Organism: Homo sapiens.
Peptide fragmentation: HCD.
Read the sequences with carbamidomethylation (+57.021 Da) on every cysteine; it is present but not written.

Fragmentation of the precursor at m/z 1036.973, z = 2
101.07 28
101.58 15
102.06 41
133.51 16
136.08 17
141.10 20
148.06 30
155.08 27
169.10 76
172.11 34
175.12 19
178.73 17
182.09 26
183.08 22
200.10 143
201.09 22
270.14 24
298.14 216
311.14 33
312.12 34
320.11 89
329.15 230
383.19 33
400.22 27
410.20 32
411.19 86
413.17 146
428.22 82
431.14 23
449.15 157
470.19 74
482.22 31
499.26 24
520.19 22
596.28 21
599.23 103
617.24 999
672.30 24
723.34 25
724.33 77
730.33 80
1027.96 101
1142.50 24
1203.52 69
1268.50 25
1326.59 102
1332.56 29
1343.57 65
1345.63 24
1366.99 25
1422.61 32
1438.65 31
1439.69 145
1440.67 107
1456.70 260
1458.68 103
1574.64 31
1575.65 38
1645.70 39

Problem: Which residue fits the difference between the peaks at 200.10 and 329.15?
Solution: It works out to 129.05, which fits glutamate (E) (residue mass 129.04).

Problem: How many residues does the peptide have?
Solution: Number of residues: 19.

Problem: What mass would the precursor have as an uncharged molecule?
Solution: A neutral mass of 2071.931 Da follows from (m/z − 1.00728) × 2.

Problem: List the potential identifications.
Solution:
1. QAEVANQETKEDLPAEN[Deamidated]GE (prob. 99%)

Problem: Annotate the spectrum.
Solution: 101.07 = a1 | 102.06 = immonium E | 141.10 = internal PA-CO | 148.06 = y1 | 169.10 = internal PA | 172.11 = a2 | 182.09 = b2-H2O | 183.08 = b2-NH3 | 200.10 = b2 | 201.09 = internal AE | 298.14 = internal PAE | 311.14 = b3-H2O | 312.12 = b3-NH3 | 320.11 = y3 | 329.15 = b3 | 410.20 = b4-H2O | 411.19 = b4-NH3 | 413.17 = internal PAEN[Deamidated] | 428.22 = b4 | 431.14 = y4-H2O | 449.15 = y4 | 470.19 = internal PAEN[Deamidated]G | 482.22 = b5-NH3 | 499.26 = b5 | 520.19 = y5 | 596.28 = b6-NH3 | 599.23 = y6-H2O | 617.24 = y6 | 672.30 = b12(2+) | 723.34 = b7-H2O | 724.33 = b7-NH3 | 730.33 = y7 | 1027.96 = precursor-H2O(2+) | 1203.52 = y11 | 1326.59 = b12-NH3 | 1332.56 = y12 | 1439.69 = b13-NH3 | 1456.70 = b13 | 1645.70 = y15

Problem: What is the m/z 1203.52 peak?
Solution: The ion y11 accounts for m/z 1203.52: the last 11 residues (TKEDLPAENGE), charge 1+.

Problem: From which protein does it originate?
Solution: Non-histone chromosomal protein HMG-14 (HMGN1, P05114), residues 62 to 80.